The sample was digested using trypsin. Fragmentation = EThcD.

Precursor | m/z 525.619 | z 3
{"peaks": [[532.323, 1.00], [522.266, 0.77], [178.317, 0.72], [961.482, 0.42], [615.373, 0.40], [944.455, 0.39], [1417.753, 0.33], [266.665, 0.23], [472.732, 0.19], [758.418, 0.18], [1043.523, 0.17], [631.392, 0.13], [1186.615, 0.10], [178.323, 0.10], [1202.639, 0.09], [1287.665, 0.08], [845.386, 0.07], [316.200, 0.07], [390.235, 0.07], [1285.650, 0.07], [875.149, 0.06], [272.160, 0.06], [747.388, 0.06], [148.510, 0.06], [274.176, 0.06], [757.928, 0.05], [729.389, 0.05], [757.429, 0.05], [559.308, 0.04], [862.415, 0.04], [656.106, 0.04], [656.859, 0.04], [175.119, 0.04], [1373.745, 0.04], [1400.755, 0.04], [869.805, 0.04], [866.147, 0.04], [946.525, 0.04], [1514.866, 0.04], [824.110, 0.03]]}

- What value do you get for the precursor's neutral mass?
  Applying (m/z − 1.00728) × 3 yields 1573.835 Da.

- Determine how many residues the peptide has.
  It contains 14 residues.

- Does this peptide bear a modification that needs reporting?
  No, none.

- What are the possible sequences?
  TGLTDIEDVVPFIR
Confidence: confident, 99%
Could also be: -

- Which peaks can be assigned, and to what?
  y1 175.119
y4 2+ 266.665
b3 272.160
y5 2+ 316.200
c4 390.235
y4 532.323
z5 615.373
y5 631.392
z13 2+ 729.389
c7 747.388
b8 845.386
c8 862.415
b9 944.455
c9 961.482
b10 1043.523
z10 1186.615
y10 1202.639
c13 1417.753

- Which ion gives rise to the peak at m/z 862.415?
  m/z 862.415: c8, the first 8 residues (TGLTDIED), charge 1+.